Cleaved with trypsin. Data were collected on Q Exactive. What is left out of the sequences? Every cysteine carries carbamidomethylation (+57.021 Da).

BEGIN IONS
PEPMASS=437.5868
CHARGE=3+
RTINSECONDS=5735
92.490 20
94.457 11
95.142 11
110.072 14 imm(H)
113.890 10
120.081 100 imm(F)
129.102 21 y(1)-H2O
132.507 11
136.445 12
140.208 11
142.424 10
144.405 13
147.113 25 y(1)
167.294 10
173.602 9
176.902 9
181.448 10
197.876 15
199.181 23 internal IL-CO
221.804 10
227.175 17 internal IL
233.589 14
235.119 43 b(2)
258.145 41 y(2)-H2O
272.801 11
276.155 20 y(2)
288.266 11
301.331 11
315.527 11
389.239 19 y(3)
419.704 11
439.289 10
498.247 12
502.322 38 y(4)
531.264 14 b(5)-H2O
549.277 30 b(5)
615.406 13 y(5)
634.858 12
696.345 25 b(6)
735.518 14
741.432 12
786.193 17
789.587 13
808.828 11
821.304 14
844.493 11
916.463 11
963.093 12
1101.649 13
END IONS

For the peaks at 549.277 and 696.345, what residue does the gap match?
Gap of 147.068 observed, consistent with residue mass 147.068 for phenylalanine (F).

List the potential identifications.
1. HPSLNFILLEK, 0.99

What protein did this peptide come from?
L-2-hydroxyglutarate dehydrogenase, mitochondrial (L2HGDH, A0A671X3U8), residues 80 to 90.

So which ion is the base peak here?
The peak at m/z 120.081 is the ion imm(F), which here means the immonium ion of phenylalanine.

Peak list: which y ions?
y1, y2, y3, y4 and y5.

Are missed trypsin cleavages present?
It has none.